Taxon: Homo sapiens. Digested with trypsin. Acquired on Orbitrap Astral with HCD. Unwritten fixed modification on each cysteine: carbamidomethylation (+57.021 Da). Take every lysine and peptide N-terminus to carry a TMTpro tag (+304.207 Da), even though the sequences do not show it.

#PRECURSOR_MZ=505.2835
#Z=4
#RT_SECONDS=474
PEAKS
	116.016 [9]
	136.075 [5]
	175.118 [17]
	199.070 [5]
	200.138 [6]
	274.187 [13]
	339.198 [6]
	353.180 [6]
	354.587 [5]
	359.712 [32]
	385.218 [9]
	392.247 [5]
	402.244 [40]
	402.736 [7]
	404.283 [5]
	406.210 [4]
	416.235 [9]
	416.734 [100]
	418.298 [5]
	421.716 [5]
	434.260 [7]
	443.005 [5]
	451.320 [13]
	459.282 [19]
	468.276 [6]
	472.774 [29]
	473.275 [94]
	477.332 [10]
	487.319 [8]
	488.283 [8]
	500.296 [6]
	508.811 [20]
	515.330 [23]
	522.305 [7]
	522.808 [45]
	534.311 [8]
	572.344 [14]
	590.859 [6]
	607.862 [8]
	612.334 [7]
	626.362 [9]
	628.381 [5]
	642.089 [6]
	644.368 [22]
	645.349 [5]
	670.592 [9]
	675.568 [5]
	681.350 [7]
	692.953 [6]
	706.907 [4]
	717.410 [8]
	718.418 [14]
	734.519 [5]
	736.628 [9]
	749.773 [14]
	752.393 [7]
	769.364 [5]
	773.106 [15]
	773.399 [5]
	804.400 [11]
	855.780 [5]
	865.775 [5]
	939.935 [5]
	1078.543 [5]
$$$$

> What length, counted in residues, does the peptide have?
It has 14 residues.

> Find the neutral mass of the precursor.
The value is 2017.105 Da, the product of (m/z − 1.00728) and 4.

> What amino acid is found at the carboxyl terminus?
Arginine (R).

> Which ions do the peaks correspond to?
175.118 y1 | 274.187 y2 | 402.244 y3 | 515.330 y4 | 644.368 y5 | 804.400 y6 | 468.276 b1 | 718.418 b3 | 359.712 b3++ | 416.734 b4++ | 473.275 b5++ | 522.808 b6++ | 572.344 b7++ | 607.862 b8++ | 752.393 b10++ | 385.218 y3-NH3 | 626.362 y5-H2O | 136.075 immonium Y

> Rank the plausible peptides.
YIHNLVVACEIQVR
Confidence in the match: almost certain, 99%

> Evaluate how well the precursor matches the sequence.
Error in ppm: -2.7 (calculated m/z 505.2849).

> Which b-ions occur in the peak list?
b1, b3, b4, b5, b6, b7, b8 and b10.

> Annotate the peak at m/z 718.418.
mz=718.418; ion=b3; description=the first 3 residues (YIH), charge 1+

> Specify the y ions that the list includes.
y1, y2, y3, y4, y5 and y6.